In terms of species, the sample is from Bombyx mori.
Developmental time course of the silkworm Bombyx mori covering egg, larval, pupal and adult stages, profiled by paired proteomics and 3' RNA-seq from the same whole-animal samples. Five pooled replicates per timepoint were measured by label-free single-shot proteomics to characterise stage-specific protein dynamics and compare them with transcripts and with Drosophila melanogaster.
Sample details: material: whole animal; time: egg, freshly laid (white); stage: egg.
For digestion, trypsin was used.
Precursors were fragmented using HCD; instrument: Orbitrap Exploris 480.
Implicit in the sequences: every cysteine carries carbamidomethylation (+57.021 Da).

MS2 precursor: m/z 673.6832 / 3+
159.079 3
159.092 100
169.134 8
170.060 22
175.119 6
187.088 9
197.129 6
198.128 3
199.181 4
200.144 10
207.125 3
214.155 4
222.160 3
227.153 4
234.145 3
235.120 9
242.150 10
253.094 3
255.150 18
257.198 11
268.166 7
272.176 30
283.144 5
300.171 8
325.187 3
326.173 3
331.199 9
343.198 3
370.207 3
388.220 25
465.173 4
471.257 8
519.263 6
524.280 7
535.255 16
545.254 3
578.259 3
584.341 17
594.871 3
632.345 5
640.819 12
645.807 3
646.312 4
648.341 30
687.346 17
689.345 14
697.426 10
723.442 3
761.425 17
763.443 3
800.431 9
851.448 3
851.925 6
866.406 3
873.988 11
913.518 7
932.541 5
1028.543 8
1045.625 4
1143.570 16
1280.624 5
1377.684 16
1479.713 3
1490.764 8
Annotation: [(175.119, "y1+"), (524.280, "y4+"), (687.346, "y5+"), (800.431, "y6+"), (913.518, "y7+"), (1028.543, "y8+"), (1143.570, "y9+"), (1280.624, "y10+"), (640.819, "y10++"), (1377.684, "y11+"), (689.345, "y11++"), (300.171, "b2+"), (851.925, "y14-NH3++"), (545.254, "b9-NH3++"), (272.176, "a2+"), (207.125, "int PH-CO"), (214.155, "int LQ-CO"), (235.120, "int PH"), (242.150, "int LQ"), (253.094, "int HD"), (325.187, "int QLT-H2O"), (343.198, "int QLT"), (465.173, "int PHDD"), (578.259, "int PHDDL"), (159.092, "imm(W)")]
Call: WLQLTPHDDLIYTTFR (0.99)
Modifications: none
Theoretical neutral mass: 2018.0262 Da
Share of listed intensity explained: 49%
Protein's organism: Bombyx mori
Neutral mass: 2018.028 Da
Looks chimeric with: KKPVALLMHGLLGSADDWLLM[Oxidation]GPSK [z=4] - y2+ 234.145, b2+ 257.198, y3+ 331.199, y4+ 388.220, y5+ 535.255, y6+ 648.341, y7+ 761.425